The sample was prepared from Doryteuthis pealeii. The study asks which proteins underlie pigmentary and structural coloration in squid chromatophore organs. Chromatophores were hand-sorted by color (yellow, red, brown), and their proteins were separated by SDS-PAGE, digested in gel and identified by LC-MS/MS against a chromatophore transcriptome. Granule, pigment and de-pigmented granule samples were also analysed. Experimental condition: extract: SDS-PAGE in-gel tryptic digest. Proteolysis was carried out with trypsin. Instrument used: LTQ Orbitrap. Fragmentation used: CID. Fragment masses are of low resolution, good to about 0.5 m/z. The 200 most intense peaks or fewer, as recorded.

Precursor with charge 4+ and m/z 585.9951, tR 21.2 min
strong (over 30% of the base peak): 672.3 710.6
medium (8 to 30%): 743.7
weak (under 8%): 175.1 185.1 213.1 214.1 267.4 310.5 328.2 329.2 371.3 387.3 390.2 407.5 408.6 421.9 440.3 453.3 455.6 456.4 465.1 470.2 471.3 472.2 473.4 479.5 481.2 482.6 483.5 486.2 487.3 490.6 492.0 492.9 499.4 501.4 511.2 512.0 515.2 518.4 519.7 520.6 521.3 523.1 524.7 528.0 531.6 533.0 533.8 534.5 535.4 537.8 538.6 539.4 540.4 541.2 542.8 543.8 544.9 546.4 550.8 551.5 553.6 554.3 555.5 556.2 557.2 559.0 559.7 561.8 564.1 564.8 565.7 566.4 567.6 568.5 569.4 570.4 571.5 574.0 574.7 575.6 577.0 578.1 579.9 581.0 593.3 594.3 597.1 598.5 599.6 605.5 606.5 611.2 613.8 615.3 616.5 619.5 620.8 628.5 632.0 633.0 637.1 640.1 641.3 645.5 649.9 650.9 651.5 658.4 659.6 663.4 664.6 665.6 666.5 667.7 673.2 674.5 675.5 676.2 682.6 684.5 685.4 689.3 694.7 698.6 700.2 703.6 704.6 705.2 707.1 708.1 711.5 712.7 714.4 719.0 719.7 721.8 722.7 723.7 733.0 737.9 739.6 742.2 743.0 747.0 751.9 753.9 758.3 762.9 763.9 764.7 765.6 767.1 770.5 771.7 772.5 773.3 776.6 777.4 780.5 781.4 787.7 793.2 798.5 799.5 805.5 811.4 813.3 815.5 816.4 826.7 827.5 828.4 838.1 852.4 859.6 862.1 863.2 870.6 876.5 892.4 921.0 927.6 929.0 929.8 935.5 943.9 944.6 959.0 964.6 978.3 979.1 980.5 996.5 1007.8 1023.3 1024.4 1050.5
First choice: IVDPGHYFAM[Oxidation]DDHYMENDR
Confidence: 70%
Close rivals: IVDPGHYFAMDDHYM[Oxidation]ENDR (10%); IVDP[Oxidation]GHYFAMDDHYMENDR (5%)
These differ only in where the modification sits.
Protein: Reflectin-like protein B1 (D3UA45); Position in protein: 78-96
Matched peaks (best match):
  710.6 y17^3+
  672.3 y16^3+
  743.7 y18^3+
  213.1 b2